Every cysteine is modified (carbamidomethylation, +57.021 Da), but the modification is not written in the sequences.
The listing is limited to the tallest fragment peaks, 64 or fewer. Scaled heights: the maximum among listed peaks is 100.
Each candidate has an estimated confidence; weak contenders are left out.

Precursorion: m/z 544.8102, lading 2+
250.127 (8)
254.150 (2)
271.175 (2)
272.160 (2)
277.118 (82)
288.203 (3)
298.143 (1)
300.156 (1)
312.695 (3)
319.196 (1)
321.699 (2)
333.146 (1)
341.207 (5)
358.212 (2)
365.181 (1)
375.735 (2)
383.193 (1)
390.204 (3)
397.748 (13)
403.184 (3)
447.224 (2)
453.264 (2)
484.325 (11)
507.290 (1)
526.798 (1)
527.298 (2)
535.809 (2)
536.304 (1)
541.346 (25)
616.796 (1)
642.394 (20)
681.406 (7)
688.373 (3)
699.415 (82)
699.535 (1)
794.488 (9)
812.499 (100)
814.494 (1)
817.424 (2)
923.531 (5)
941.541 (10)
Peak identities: 288.203 y2 +LR | 484.325 y4 +PV | 541.346 y5 +G | 271.175 y5^2 | 642.394 y6 +T | 321.699 y6^2 | 699.415 y7 +G | 812.499 y8 +L | 941.541 y9 +E | 277.118 b2 +FE | 390.204 b3 +L | 447.224 b4 +G | 312.695 y6-18^2 | 681.406 y7-18 | 341.207 y7-18^2 | 794.488 y8-18 | 397.748 y8-18^2 | 923.531 y9-18 | 535.809 precursor-18^2 | 254.150 internal-GPV | 272.160 internal-LGT | 300.156 internal-ELG
Possible peptides:
- FELGTGPVLR [99%]
Modifications: none; Calculated mass: 1087.6026 Da; Mass error: +3.0 ppm; Bond coverage: 7 of 9; Taxon: Myxococcus xanthus; Order not shown by the fragments: P7-V8, L9-R10

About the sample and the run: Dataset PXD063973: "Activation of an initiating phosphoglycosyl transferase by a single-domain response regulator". Sampled organism(s): Myxococcus xanthus DK 1622. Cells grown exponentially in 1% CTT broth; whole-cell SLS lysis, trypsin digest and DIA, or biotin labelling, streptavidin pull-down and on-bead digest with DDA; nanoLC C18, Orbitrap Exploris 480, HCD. Sample details: strain: DK1622 background; material: cells. The digest was prepared with trypsin. Instrument: Orbitrap Exploris 480, HCD.